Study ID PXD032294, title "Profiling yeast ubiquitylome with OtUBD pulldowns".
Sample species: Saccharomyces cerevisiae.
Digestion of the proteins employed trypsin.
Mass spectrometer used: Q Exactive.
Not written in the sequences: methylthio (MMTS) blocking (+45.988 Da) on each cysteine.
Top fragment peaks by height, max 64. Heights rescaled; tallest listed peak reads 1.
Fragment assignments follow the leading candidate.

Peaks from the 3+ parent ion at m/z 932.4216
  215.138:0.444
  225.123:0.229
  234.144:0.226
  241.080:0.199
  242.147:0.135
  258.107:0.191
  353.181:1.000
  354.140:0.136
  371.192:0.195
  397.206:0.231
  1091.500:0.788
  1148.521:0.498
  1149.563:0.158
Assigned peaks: {"234.144": "y2 +SK", "397.206": "y3 +Y", "1091.500": "y18 2+", "1148.521": "y19 2+ +N", "371.192": "b3 +ELQ", "225.123": "b2-H2O", "353.181": "b3-H2O", "215.138": "a2", "258.107": "int QE"}
Likeliest peptide: ELQENPTSFYNRPSVFDENMYSK
Reliability: 0.60
Competing matches: other (prob. 0.40)